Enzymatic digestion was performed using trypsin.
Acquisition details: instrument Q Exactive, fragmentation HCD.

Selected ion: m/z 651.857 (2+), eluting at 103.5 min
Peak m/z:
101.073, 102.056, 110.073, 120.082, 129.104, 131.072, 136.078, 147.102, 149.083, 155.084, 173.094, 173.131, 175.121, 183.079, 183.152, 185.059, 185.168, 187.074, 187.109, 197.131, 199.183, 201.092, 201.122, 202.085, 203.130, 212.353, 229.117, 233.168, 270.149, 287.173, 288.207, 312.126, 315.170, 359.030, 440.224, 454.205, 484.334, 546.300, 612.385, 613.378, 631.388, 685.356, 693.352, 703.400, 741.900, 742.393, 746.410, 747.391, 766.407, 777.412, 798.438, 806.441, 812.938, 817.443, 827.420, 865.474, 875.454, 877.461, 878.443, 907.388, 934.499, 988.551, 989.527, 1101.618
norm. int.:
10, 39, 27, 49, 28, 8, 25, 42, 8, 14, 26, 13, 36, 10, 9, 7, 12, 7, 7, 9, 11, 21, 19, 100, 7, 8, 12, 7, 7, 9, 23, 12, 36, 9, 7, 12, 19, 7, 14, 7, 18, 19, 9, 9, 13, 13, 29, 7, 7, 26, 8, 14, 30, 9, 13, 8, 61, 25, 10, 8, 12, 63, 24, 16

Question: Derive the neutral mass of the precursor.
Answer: 1301.699 Da, found by subtracting 1.00728 from the m/z and multiplying the difference by 2.

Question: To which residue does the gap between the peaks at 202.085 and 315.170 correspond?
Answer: Gap: 113.085 | Match: leucine or isoleucine (L/I) | Residue mass: 113.084

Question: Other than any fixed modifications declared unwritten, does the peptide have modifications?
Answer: No, none to report.

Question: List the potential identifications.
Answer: {"SNILEDLETLR": "99%"}

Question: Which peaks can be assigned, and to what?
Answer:
- b2, 202.085
- y8, 988.551
- y7, 875.454
- E immonium, 102.056
- b3, 315.170
- y1, 175.121
- y6, 746.410
- y2, 288.207
- y5, 631.388
- y9, 1101.618
- a3, 287.173
- y5-H2O, 613.378
- b2-NH3, 185.059

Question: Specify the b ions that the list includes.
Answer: b2 and b3.

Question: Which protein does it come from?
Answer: Coatomer subunit delta (ARCN1, P48444), residues 74 to 84.